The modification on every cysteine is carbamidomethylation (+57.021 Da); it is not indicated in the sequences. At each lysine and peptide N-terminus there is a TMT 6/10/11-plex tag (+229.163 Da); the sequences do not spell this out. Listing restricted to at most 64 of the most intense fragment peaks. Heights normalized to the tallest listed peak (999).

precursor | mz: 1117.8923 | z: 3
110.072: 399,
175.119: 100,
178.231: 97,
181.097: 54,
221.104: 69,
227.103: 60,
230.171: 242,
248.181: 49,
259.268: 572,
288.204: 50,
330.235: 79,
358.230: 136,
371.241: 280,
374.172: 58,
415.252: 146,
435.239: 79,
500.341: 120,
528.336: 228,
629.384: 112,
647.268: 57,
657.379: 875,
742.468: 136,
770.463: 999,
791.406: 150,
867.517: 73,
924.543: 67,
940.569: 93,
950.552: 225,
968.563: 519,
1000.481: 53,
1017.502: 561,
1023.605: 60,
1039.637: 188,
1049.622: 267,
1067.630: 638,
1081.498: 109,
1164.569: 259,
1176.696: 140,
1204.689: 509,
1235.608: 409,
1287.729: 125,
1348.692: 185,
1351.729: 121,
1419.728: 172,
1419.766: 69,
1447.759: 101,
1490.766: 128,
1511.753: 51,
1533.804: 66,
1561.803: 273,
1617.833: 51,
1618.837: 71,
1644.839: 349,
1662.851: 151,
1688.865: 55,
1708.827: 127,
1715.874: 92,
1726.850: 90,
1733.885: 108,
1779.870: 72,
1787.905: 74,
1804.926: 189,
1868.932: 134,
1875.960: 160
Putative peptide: QGIELPTVHM(+15.99)CNTAAAIAFPEFSADM(+15.99)IR, probability 0.90
Modified residues: oxidation on M10 and oxidation on M26 | Elemental formula: C143[13C]4H232N37[15N]O45S3 | Monoisotopic mass: 3350.6300 Da | Precursor mass error: +7.5 ppm | Intensity explained: 85% | Bond coverage: 17 of 27 | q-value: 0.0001 | Source protein: Alanine racemase 2 (alr2, P94494) | Location: 198-225 | Residues whose order the peaks leave open: N12-T13, A16-F19, P20-D25
Matched peaks:
110.072: 399 imm. H,
175.119: 100 y1+,
178.231: 97 unassigned,
181.097: 54 unassigned,
221.104: 69 unassigned,
227.103: 60 int(PE),
230.171: 242 intact tag,
248.181: 49 unassigned,
259.268: 572 unassigned,
288.204: 50 y2+,
330.235: 79 a1+,
358.230: 136 b1+,
371.241: 280 y3-CH4SO+,
374.172: 58 int(FPE),
415.252: 146 b2+,
435.239: 79 y3+,
500.341: 120 a3+,
528.336: 228 b3+,
629.384: 112 a4+,
647.268: 57 int(PEFSAD),
657.379: 875 b4+,
742.468: 136 a5+,
770.463: 999 b5+,
791.406: 150 y7-CH4SO+,
867.517: 73 b6+,
924.543: 67 unassigned,
940.569: 93 a7+,
950.552: 225 b7-H2O+,
968.563: 519 b7+,
1000.481: 53 unassigned,
1017.502: 561 y9-CH4SO+,
1023.605: 60 unassigned,
1039.637: 188 a8+,
1049.622: 267 b8-H2O+,
1067.630: 638 b8+,
1081.498: 109 y9+,
1164.569: 259 y10-CH4SO+,
1176.696: 140 a9+,
1204.689: 509 b9+,
1235.608: 409 y11-CH4SO+,
1287.729: 125 b10-CH4SO+,
1348.692: 185 y12-CH4SO+,
1351.729: 121 b10+,
1419.728: 172 y13-CH4SO+,
1419.766: 69 unassigned,
1447.759: 101 b11-CH4SO+,
1490.766: 128 y14-CH4SO+,
1511.753: 51 b11+,
1533.804: 66 unassigned,
1561.803: 273 y15-CH4SO+,
1617.833: 51 unassigned,
1618.837: 71 unassigned,
1644.839: 349 unassigned,
1662.851: 151 y16-CH4SO+,
1688.865: 55 unassigned,
1708.827: 127 b13-H2O+,
1715.874: 92 unassigned,
1726.850: 90 b13+,
1733.885: 108 b14-CH4SO+,
1779.870: 72 b14-H2O+,
1787.905: 74 unassigned,
1804.926: 189 b15-CH4SO+,
1868.932: 134 b15+,
1875.960: 160 b16-CH4SO+

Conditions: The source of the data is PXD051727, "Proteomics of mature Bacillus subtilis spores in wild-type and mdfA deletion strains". Sample from Bacillus subtilis PY79. Sample conditions: strain: PY79; material: mature spores; extract: high pH reversed-phase peptide fraction; fraction: 5. The protease here was trypsin. The instrument was Orbitrap Fusion.